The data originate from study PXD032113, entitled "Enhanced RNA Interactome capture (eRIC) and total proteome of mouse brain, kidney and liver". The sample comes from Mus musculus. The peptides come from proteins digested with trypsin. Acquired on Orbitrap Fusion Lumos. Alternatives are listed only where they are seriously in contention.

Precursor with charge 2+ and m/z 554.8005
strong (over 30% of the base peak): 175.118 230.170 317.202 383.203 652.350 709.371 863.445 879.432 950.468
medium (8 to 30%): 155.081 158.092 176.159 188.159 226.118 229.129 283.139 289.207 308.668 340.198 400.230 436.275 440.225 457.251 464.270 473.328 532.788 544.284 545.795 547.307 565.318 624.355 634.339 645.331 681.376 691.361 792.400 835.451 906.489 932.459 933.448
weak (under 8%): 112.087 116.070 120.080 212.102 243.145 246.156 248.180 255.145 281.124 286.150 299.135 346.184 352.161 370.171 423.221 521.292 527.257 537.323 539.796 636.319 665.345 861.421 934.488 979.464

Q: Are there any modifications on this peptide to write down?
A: Yes - a TMT 6/10/11-plex tag on the N-terminus.

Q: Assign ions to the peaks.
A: 175.118 (y1), 246.156 (y2), 400.230 (y4), 457.251 (y5), 229.129 (y5++), 544.284 (y6), 645.331 (y7), 792.400 (y8), 317.202 (b1), 464.270 (b2), 565.318 (b3), 652.350 (b4), 709.371 (b5), 863.445 (b7), 934.488 (b8), 158.092 (y1-NH3), 286.150 (y3-NH3), 383.203 (y4-NH3), 440.225 (y5-NH3), 527.257 (y6-NH3), 547.307 (b3-H2O), 634.339 (b4-H2O), 691.361 (b5-H2O), 289.207 (a1), 436.275 (a2), 537.323 (a3), 624.355 (a4), 681.376 (a5), 835.451 (a7), 906.489 (a8), 545.795 (precursor-H2O++), 155.081 (int GP), 212.102 (int GPG), 226.118 (int PGA), 283.139 (int GPGA), 299.135 (int SGPG), 112.087 (imm. R-NH3), 120.080 (imm. F), 230.170 (cleaved tag)

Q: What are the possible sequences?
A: [TMT6plex]-SFTSGPGAR (prob. 99%)

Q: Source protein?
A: Keratin, type II cytoskeletal 8 (Krt8, P11679), residues 24 to 32.

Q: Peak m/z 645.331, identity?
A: mz=645.331; ion=y7; description=the last 7 residues (TSGPGAR), charge 1+